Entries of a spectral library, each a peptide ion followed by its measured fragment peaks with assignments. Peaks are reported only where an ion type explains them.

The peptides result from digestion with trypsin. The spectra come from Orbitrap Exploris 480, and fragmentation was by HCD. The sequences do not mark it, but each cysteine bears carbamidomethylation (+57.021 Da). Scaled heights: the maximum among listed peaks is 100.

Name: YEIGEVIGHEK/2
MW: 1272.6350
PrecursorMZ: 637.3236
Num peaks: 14
110.071 37 imm H
129.102 76 y1-H2O
130.086 17 y1-NH3
136.075 100 imm Y
147.112 34 y1
258.144 7 y2-H2O
265.117 49 a2
286.138 7 int GEV
293.112 49 b2
470.234 19 y4
583.317 13 y5
682.387 11 y6
868.447 38 y8
981.530 31 y9
Chance of being right: 0.99

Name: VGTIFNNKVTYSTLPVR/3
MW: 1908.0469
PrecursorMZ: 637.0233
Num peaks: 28
120.080 75 imm F
129.101 86 a2
136.075 89 imm Y
157.096 25 b2
159.075 15 int GT
169.132 27 int PV-CO
173.127 18 int VT-CO
175.118 44 y1
187.142 43 int TI-CO
197.127 19 int PV
201.122 20 int VT
215.138 25 int TI
240.132 32 b3-H2O
243.144 13 int NK
258.143 32 b3
262.117 15 int FN
353.219 11 b4-H2O
354.211 20 y3-NH3
371.238 57 y3
484.320 21 y4
672.399 59 y6
769.913 17 b14 2+
770.412 21 b14 2+ 13C
835.460 48 y7
905.481 12 y16 2+
905.990 15 y16 2+ 13C
936.505 100 y8
1035.573 63 y9
Chance of being right: 0.99